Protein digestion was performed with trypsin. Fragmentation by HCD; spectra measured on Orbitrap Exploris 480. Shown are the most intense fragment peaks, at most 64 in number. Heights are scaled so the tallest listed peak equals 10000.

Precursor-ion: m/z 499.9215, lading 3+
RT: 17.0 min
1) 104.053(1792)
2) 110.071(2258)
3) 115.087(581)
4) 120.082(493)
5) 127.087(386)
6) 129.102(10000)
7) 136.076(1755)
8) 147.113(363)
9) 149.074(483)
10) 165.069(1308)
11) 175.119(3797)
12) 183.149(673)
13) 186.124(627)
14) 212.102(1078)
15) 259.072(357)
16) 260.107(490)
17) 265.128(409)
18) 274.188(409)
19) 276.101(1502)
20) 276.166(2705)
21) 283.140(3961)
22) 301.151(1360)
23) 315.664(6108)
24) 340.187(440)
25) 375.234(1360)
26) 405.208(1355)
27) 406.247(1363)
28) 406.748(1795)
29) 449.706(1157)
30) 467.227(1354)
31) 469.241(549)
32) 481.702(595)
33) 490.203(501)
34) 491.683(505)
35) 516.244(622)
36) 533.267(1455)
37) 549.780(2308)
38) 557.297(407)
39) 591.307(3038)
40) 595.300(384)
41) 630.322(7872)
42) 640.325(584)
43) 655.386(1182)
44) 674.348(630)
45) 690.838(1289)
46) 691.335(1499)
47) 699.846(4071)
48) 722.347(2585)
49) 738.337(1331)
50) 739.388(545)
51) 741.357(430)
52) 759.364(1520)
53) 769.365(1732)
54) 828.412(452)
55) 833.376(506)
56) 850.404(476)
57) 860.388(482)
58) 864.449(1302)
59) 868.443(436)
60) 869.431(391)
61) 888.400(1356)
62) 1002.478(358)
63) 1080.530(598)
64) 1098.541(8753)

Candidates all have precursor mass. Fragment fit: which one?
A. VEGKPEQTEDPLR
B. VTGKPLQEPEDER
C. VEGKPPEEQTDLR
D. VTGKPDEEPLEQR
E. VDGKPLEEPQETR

E.

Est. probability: 99%
Annotation:
175.119	y1
186.124	internal GK
276.166	y2
301.151	internal DGK
315.664	y5++
340.187	internal PLE
405.208	y3
516.244	y4-NH3
533.267	y4
549.780	y9++
630.322	y5
690.838	y12-H2O++
691.335	y12-NH3++
699.846	y12++
741.357	y6-H2O
759.364	y6
868.443	b8
888.400	y7
1080.530	y9-H2O
1098.541	y9
Likely also present: M[Oxidation]QMTDTVR (2+), giving y2 274.188, b2 276.101, y3 375.234, y5 591.307, y6 722.347, y7 850.404